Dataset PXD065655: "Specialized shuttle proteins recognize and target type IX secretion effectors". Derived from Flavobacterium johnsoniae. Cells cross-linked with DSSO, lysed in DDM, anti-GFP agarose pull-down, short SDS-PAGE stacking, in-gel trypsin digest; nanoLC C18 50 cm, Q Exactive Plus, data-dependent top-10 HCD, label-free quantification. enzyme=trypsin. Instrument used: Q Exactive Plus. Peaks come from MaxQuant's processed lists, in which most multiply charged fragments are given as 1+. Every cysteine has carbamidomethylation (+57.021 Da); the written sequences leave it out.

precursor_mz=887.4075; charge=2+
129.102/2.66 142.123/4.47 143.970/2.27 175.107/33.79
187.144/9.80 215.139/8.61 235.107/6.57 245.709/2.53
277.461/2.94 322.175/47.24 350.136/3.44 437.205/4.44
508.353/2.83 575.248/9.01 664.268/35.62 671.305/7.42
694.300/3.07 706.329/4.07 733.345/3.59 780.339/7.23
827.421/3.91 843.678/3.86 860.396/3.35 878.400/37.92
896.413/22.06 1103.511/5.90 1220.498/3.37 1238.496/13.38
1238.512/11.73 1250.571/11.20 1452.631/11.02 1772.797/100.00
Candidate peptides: not identified